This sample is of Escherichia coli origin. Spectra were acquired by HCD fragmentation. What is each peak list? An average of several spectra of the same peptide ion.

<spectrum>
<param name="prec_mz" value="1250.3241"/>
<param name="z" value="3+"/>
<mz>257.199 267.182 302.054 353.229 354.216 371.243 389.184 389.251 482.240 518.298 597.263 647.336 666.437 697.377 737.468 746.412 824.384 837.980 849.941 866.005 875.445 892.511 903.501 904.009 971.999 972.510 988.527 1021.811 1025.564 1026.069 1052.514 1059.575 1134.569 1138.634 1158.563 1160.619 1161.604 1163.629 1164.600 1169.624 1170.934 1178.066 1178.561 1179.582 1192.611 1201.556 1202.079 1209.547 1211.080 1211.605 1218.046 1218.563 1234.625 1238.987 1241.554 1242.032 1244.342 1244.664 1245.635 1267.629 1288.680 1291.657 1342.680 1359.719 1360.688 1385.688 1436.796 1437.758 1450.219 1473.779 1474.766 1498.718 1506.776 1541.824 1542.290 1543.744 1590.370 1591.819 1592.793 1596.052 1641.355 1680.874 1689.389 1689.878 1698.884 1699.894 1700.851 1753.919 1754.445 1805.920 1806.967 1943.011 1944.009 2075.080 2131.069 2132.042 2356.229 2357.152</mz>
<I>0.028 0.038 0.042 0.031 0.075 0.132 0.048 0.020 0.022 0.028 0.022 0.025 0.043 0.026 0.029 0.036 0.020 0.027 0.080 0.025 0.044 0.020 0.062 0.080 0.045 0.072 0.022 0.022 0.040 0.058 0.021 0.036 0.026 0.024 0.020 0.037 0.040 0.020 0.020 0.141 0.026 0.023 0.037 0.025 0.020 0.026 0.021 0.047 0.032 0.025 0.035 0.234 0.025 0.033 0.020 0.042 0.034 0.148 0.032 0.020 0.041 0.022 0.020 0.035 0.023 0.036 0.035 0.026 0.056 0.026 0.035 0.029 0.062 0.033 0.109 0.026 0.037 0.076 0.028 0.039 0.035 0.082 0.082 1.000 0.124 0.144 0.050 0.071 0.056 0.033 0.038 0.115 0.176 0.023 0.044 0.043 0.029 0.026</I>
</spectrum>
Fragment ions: 389.251 -> y3+ +TIR, 518.298 -> y4+ +E, 647.336 -> y5+ +E, 746.412 -> y6+ +V, 875.445 -> y7+ +E, 988.527 -> y8+ +I, 1059.575 -> y9+ +A, 1160.619 -> y10+ +T, 1288.680 -> y11+ +Q, 1359.719 -> y12+ +A, 1474.766 -> y13+ +N[+0.9840], 1699.894 -> y15+ +PQ, 1944.009 -> y17+ +PF, 972.510 -> y17++, 2075.080 -> y18+ +M, 2132.042 -> y19+ +G, 1178.561 -> y21++ +SH, 1291.657 -> y23++ +II, 1385.688 -> y25++ +ST, 1450.219 -> y26++ +E, 1506.776 -> y27++ +L, 1542.290 -> y28++ +A, 1591.819 -> y29++ +V, 1641.355 -> y30++ +V, 1689.878 -> y31++ +P, 1753.919 -> y32++ +K, 1169.624 -> y32+++, 371.243 -> b3+ +NKK, 666.437 -> b6+ +PVV, 737.468 -> b7+ +A, 837.980 -> b16++, 903.501 -> b17++ +M, 1025.564 -> b19++ +PF, 1437.758 -> b27++, 1680.874 -> b31++, 1342.680 -> y12-NH3+, 353.229 -> b3-H2O+, 354.216 -> b3-NH3+, 1244.342 -> p-H2O+++, 1244.664 -> p-NH3+++, 257.199 -> internal-KK, 904.009 -> b17++ isotope, 1026.069 -> b19++ isotope, 1161.604 -> y10+ isotope, 1754.445 -> y32++ isotope
Shortlist:
- NKKPVVALESTIISHGMPFPQN[+0.9840]AQTAIEVEETIR | 99%
Mods: deamidation on N22
Chemical formula: C165H270N44O53S
Theoretical neutral mass: 3747.9506 Da
Matched intensity: 63%
Organism: Escherichia coli
Residues the ladder does not order: N1-K2, S10-T11, S14-H15, P18-F19, P20-Q21, T32-R34